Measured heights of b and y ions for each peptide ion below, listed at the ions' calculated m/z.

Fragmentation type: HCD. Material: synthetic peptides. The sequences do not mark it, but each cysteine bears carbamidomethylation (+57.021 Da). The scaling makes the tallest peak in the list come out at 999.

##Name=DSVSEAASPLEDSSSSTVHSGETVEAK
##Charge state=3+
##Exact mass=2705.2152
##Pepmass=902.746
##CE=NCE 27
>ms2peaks
147.113(20) = y1,
203.066(80) = b2,
218.150(70) = y2,
302.135(90) = b3,
347.193(50) = y3,
389.167(70) = b4,
446.261(20) = y4,
518.209(50) = b5,
547.309(30) = y5,
589.246(80) = b6,
660.284(80) = b7,
733.373(40) = y7,
747.316(50) = b8,
753.358(40) = y15++,
810.871(70) = y16++,
820.405(100) = y8,
957.464(140) = y9,
980.461(999) = y19++,
1023.977(819) = y20++,
1056.532(50) = y10,
1059.495(539) = y21++,
1095.014(410) = y22++,
1157.580(40) = y11,
1159.535(140) = y23++,
1203.051(270) = y24++,
1244.612(40) = y12,
1331.644(40) = y13,
1418.676(30) = y14,
1505.708(30) = y15,
1620.735(30) = y16,
1749.766(30) = b18

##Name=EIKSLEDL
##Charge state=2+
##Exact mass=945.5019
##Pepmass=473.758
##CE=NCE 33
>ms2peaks
132.102(999) = y1,
243.134(80) = b2,
247.129(599) = y2,
371.229(30) = b3,
458.261(200) = b4,
571.345(60) = b5,
700.388(50) = b6,
704.383(280) = y6,
815.415(80) = b7

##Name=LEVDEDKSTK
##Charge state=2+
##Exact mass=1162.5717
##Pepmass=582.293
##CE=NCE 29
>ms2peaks
147.113(70) = y1,
243.134(909) = b2,
248.160(30) = y2,
335.193(70) = y3,
342.202(60) = b3,
411.696(50) = y7++,
457.229(30) = b4,
461.230(480) = y8++,
463.287(110) = y4,
525.751(220) = y9++,
578.314(80) = y5,
701.299(30) = b6,
707.357(180) = y6,
822.384(529) = y7,
916.426(20) = b8,
921.452(999) = y8,
1017.474(20) = b9,
1050.495(170) = y9

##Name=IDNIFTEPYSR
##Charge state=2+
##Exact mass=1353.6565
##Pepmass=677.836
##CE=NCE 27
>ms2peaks
175.119(10) = y1,
229.118(80) = b2,
262.151(10) = y2,
343.161(480) = b3,
456.245(120) = b4,
522.267(280) = y4,
603.314(40) = b5,
651.310(140) = y5,
704.361(10) = b6,
752.357(430) = y6,
899.426(999) = y7,
1012.510(100) = y8,
1126.553(70) = y9,
1241.580(60) = y10

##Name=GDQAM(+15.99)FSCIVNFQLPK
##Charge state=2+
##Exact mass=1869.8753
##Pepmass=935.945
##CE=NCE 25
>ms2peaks
147.113(30) = y1,
173.056(30) = b2,
244.166(999) = y2,
301.114(190) = b3,
357.250(340) = y3,
372.151(220) = b4,
485.308(180) = y4,
519.187(260) = b5,
632.377(190) = y5,
666.255(240) = b6,
746.420(480) = y6,
750.373(80) = y12++,
753.287(90) = b7,
785.891(60) = y13++,
845.488(360) = y7,
849.921(50) = y14++,
913.318(40) = b8,
958.572(180) = y8,
1026.402(90) = b9,
1118.603(280) = y9,
1125.470(110) = b10,
1205.635(500) = y10,
1239.513(40) = b11,
1352.703(310) = y11,
1386.582(40) = b12,
1499.739(110) = y12,
1514.640(30) = b13,
1570.776(30) = y13,
1627.724(70) = b14

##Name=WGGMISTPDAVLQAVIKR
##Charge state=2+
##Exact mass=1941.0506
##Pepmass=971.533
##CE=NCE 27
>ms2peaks
175.119(110) = y1,
301.130(80) = b3,
303.214(50) = y2,
416.298(70) = y3,
432.170(210) = b4,
515.366(40) = y4,
545.254(220) = b5,
586.404(50) = y5,
605.369(40) = y11++,
632.286(30) = b6,
655.893(20) = y12++,
699.409(60) = y13++,
714.462(40) = y6,
733.334(90) = b7,
755.951(120) = y14++,
821.471(20) = y15++,
827.546(90) = y7,
849.982(110) = y16++,
878.493(60) = y17++,
926.615(60) = y8,
945.413(70) = b9,
997.652(120) = y9,
1115.519(20) = b11,
1209.731(999) = y11,
1310.779(200) = y12,
1397.811(500) = y13,
1510.895(100) = y14

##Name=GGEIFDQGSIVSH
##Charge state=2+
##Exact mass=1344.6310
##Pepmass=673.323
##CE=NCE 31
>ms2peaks
115.050(260) = b2,
156.077(220) = y1,
243.109(380) = y2,
244.093(999) = b3,
300.161(50) = y6++,
342.177(270) = y3,
357.177(190) = b4,
455.261(70) = y4,
495.238(40) = y9++,
504.245(30) = b5,
542.293(70) = y5,
599.315(310) = y6,
619.272(30) = b6,
727.373(130) = y7,
804.352(20) = b8,
842.400(509) = y8,
989.469(679) = y9,
1102.553(70) = y10,
1103.537(40) = b11

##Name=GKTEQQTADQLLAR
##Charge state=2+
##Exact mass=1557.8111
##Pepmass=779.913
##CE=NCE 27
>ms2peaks
175.119(254) = y1,
186.124(581) = b2,
246.156(327) = y2,
287.171(218) = b3,
359.240(272) = y3,
387.193(36) = b7++,
416.214(327) = b4,
472.324(164) = y4,
544.273(182) = b5,
572.309(109) = y10++,
600.383(672) = y5,
636.831(18) = y11++,
672.331(254) = b6,
687.355(182) = y12++,
715.410(363) = y6,
751.402(145) = y13++,
773.379(145) = b7,
786.447(581) = y7,
844.416(91) = b8,
887.495(999) = y8,
959.443(400) = b9,
1015.553(672) = y9,
1087.501(54) = b10,
1143.612(563) = y10,
1200.585(109) = b11,
1272.654(363) = y11,
1313.670(109) = b12,
1373.702(436) = y12,
1384.707(109) = b13

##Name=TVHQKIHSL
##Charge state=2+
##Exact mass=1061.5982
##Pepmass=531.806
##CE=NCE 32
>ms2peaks
110.071(230) = Imm-H,
132.102(20) = y1,
201.123(90) = b2,
219.134(120) = y2,
338.182(330) = b3,
356.193(210) = y3,
422.743(350) = b7++,
431.748(999) = y7++,
466.259(130) = b8++,
469.277(30) = y4,
481.283(70) = y8++,
594.336(60) = b5,
597.372(120) = y5,
707.420(140) = b6,
725.430(160) = y6,
844.479(70) = b7,
862.489(250) = y7

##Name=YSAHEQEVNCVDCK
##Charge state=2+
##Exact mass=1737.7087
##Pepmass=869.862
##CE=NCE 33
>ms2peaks
147.113(150) = y1,
307.143(999) = y2,
422.170(470) = y3,
423.175(90) = b7++,
459.199(330) = b4,
521.239(160) = y4,
588.241(330) = b5,
681.269(180) = y5,
709.295(430) = y11++,
716.300(210) = b6,
744.814(100) = y12++,
788.330(110) = y13++,
795.312(240) = y6,
845.342(280) = b7,
894.381(190) = y7,
944.411(210) = b8,
1023.423(180) = y8,
1058.454(120) = b9,
1151.482(210) = y9,
1218.484(90) = b10,
1280.525(260) = y10,
1317.553(70) = b11,
1432.580(160) = b12

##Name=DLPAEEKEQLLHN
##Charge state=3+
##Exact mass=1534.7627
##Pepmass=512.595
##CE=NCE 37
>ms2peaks
133.061(519) = y1,
229.118(230) = b2,
270.120(999) = y2,
383.204(300) = y3,
441.246(110) = y7++,
496.288(150) = y4,
505.767(200) = y8++,
570.288(110) = y9++,
605.807(529) = y10++,
624.346(130) = y5,
654.333(220) = y11++,
753.389(190) = y6,
881.484(130) = y7,
1010.527(130) = y8,
1139.569(40) = y9,
1210.606(30) = y10

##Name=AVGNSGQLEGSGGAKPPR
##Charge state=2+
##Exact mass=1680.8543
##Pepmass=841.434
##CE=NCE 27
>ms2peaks
171.113(60) = b2,
175.119(50) = y1,
228.134(20) = b3,
272.172(50) = y2,
342.177(40) = b4,
369.224(999) = y3,
429.209(50) = b5,
486.231(20) = b6,
497.319(70) = y4,
568.357(20) = y5,
598.823(10) = y12++,
614.289(40) = b7,
625.378(30) = y6,
627.333(60) = y13++,
670.849(110) = y14++,
682.399(90) = y7,
727.373(60) = b8,
727.871(110) = y15++,
756.382(619) = y16++,
769.432(70) = y8,
805.916(90) = y17++,
826.453(430) = y9,
856.416(100) = b9,
913.437(20) = b10,
955.496(270) = y10,
1000.469(20) = b11,
1057.491(10) = b12,
1068.580(220) = y11,
1114.512(20) = b13,
1185.549(60) = b14,
1196.638(60) = y12,
1253.660(140) = y13,
1313.644(190) = b15,
1340.692(80) = y14,
1410.697(20) = b16,
1454.735(10) = y15,
1511.756(50) = y16

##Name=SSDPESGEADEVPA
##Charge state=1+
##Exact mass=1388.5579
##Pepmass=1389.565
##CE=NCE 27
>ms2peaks
603.226(80) = b6,
789.290(240) = b8,
860.327(230) = b9,
975.354(100) = b10,
1100.474(40) = y11,
1104.396(569) = b11,
1203.465(999) = b12